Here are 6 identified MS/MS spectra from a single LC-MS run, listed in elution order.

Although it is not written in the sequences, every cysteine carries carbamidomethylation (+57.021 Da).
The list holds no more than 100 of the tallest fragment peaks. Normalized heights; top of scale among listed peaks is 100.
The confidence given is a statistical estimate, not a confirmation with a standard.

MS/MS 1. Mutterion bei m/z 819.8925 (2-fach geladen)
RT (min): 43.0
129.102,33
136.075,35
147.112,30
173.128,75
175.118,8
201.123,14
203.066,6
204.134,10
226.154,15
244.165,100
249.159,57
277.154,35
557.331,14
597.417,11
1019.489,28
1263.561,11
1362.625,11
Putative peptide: IYVDEGGSGGIQCVGK (fairly high)
Chemical formula: C69H111N19O25S
Monoisotopic mass: 1637.7719 Da
Intensity explained: 51%
What each peak is: 129.102 is y1-H2O, 136.075 is imm. Y, 147.112 is y1, 204.134 is y2, 249.159 is a2, 277.154 is b2, 1019.489 is y11, 1263.561 is y13, 1362.625 is y14

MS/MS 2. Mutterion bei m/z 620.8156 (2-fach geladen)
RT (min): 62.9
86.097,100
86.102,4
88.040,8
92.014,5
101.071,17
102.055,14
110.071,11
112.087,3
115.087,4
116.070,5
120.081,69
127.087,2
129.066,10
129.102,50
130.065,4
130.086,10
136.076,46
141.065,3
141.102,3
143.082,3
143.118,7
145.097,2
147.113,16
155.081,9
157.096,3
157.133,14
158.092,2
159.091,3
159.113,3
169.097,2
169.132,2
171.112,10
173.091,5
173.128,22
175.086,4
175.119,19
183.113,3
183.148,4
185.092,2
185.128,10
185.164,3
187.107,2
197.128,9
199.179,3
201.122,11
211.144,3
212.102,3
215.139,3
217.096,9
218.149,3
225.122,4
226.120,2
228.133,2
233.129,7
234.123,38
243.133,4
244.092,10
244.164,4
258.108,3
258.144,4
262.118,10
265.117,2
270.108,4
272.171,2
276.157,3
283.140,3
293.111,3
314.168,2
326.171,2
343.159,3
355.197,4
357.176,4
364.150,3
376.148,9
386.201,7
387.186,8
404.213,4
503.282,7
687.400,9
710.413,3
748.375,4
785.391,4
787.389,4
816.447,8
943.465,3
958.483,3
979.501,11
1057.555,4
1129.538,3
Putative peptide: NFYEAIVQEK (high)
Chemical formula: C57H85N13O18
Monoisotopic mass: 1239.6136 Da
Intensity explained: 61%
What each peak is: 86.097 is imm. L/I, 101.071 is imm. Q, 102.055 is imm. E, 120.081 is imm. F, 129.102 is y1-H2O, 130.086 is y1-NH3, 136.076 is imm. Y, 147.113 is y1, 157.133 is internal AI-CO, 185.128 is internal AI, 228.133 is internal VQ, 234.123 is a2, 258.108 is internal QE, 258.144 is y2-H2O, 262.118 is b2, 265.117 is internal YE-CO, 276.157 is y2, 293.111 is internal YE, 314.168 is internal EAI, 357.176 is internal VQE, 364.150 is internal YEA, 386.201 is y3-H2O, 387.186 is y3-NH3, 404.213 is y3, 503.282 is y4, 687.400 is y6, 816.447 is y7, 979.501 is y8

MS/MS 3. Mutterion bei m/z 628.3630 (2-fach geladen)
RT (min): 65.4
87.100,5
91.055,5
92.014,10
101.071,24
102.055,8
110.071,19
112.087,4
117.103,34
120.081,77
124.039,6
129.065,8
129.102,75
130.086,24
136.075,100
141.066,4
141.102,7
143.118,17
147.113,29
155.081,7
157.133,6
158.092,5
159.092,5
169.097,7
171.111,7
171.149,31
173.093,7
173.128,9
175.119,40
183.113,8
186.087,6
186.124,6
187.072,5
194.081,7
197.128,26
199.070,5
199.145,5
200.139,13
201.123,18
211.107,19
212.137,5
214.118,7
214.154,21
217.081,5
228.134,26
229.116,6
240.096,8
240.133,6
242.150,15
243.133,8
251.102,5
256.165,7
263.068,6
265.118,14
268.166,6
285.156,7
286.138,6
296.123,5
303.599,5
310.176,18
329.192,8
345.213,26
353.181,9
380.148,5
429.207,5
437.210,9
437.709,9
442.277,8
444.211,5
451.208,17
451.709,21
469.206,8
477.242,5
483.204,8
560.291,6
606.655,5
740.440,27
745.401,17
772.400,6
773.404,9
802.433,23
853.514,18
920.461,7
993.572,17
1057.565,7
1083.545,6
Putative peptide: VVGM[+15.9949]LGQILGPR (fairly high)
Chemical formula: C55H98N16O15S
Monoisotopic mass: 1254.7118 Da
Intensity explained: 15%
What each peak is: 101.071 is imm. Q, 112.087 is imm. R-NH3, 158.092 is y1-NH3, 171.149 is a2, 175.119 is y1, 199.145 is b2, 256.165 is b3, 329.192 is y3, 442.277 is y4, 740.440 is y7, 853.514 is y8

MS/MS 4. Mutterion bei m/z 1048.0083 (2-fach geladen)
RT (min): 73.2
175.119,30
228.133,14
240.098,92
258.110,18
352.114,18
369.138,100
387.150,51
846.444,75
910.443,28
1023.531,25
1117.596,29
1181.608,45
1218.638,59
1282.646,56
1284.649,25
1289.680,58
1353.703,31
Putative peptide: EQELNQATGTLGEM[+15.9949]FGVVR (fairly high)
Chemical formula: C88H143N25O32S
Monoisotopic mass: 2094.0052 Da
Intensity explained: 86%
What each peak is: 175.119 is y1, 228.133 is internal LN, 240.098 is b2-H2O, 258.110 is b2, 369.138 is b3-H2O, 387.150 is b3, 846.444 is y8-CH4SO, 910.443 is y8, 1023.531 is y9, 1117.596 is y11-CH4SO, 1181.608 is y11, 1282.646 is y12, 1289.680 is y13-CH4SO, 1353.703 is y13

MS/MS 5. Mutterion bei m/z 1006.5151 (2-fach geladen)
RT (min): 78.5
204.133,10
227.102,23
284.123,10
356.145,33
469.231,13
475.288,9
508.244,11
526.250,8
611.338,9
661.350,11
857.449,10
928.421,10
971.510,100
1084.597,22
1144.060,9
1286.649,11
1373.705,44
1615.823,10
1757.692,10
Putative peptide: LGPEEISSDIPNVGESALGK (fairly high)
Chemical formula: C86H142N22O33
Monoisotopic mass: 2011.0110 Da
Intensity explained: 89%
What each peak is: 204.133 is y2, 227.102 is internal PE, 284.123 is internal GPE, 356.145 is internal PEE, 469.231 is internal PEEI, 475.288 is y5, 508.244 is b5-H2O, 526.250 is b5, 661.350 is y7, 928.421 is b9, 971.510 is y10, 1084.597 is y11, 1286.649 is y13, 1373.705 is y14, 1615.823 is y16

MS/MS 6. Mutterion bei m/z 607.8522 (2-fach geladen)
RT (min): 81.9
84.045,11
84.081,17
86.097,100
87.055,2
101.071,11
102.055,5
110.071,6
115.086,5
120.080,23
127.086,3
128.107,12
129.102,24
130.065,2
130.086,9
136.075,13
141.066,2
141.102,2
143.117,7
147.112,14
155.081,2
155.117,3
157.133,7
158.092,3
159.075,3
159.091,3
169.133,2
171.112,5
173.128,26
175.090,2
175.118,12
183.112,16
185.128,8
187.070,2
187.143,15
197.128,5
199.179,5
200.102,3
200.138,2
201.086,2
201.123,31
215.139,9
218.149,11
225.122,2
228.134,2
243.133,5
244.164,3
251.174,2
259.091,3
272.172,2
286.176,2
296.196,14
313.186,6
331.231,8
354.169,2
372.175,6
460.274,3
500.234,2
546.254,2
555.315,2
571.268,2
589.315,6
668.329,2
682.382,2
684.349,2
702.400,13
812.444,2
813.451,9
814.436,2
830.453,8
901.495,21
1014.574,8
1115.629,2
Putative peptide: VTLAQLEEIAK (high)
Chemical formula: C54H95N13O18
Monoisotopic mass: 1213.6918 Da
Intensity explained: 74%
What each peak is: 84.045 is imm. E-H2O, 84.081 is imm. K-NH3, 86.097 is imm. L/I, 101.071 is imm. Q, 102.055 is imm. E, 129.102 is y1-H2O, 130.086 is y1-NH3, 147.112 is y1, 157.133 is internal LA-CO, 173.128 is a2, 183.112 is b2-H2O, 185.128 is internal LA, 187.143 is internal TL-CO, 197.128 is internal TL-H2O, 200.102 is internal AQ, 200.138 is y2-H2O, 201.123 is b2, 215.139 is internal TL, 218.149 is y2, 225.122 is internal LE-H2O, 243.133 is internal LE, 259.091 is internal EE, 286.176 is internal TLA, 296.196 is b3-H2O, 313.186 is internal LAQ, 331.231 is y3, 372.175 is internal LEE, 460.274 is y4, 500.234 is internal QLEE, 589.315 is y5, 702.400 is y6, 812.444 is y7-H2O, 830.453 is y7, 901.495 is y8, 1014.574 is y9, 1115.629 is y10

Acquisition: Digest: trypsin. Acquisition instrument: Q Exactive.